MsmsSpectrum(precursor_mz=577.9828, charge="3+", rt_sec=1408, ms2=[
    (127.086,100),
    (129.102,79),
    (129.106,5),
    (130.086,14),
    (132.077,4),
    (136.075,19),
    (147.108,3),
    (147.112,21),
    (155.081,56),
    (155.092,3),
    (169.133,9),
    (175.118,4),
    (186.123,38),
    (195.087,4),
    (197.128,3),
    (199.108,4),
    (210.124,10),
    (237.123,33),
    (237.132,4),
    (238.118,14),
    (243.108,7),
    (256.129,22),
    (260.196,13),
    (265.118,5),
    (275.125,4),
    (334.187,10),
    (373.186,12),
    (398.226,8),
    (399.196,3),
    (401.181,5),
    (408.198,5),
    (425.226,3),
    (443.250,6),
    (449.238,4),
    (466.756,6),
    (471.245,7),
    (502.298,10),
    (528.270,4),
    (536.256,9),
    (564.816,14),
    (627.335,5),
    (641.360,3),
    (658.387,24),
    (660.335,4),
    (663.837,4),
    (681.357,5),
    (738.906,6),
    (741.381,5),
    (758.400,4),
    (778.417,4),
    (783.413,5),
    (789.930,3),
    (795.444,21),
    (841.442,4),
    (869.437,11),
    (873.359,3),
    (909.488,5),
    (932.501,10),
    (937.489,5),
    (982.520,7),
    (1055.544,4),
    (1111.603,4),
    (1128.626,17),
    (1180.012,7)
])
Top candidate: [+26.0157]-GATYGKPVHHGVNQLK [0.90]
Mods: an acetaldehyde adduct on the N-terminus; Share of listed intensity explained: 83%; Organism: Homo sapiens; Precursor neutral mass: 1730.927 Da
Peak annotations: 147.11 y1, 260.20 y2, 502.30 y4, 658.39 y6, 795.44 y7, 398.23 y7^2+, 932.50 y8, 466.76 y8^2+, 1128.63 y10, 564.82 y10^2+, 738.91 y13^2+, 155.08 b2, 256.13 b3, 937.49 b9, 129.10 y1-H2O, 130.09 y1-NH3, 641.36 y6-NH3, 778.42 y7-NH3, 1111.60 y10-NH3, 238.12 b3-H2O, 401.18 b4-H2O, 663.84 b13-H2O^2+, 127.09 a2, 909.49 a9, 169.13 int PV-CO, 186.12 int GK, 195.09 int HG, 197.13 int PV, 237.12 int TY-CO, 237.13 int VH, 243.11 int NQ, 265.12 int TY, 275.13 int HH, 334.19 int PVH, 399.20 int GVNQ, 408.20 int HGVN, 471.25 int PVHH, 528.27 int PVHHG, 627.34 int PVHHGV, 136.08 imm. Y

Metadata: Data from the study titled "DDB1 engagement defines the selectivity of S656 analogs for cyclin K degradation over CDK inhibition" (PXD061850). The specimen is from Homo sapiens. Recorded for this sample: strain: OCI-AML5; material: cells. Proteolytic enzyme: trypsin. Which instrument and fragmentation? Q Exactive HF and HCD.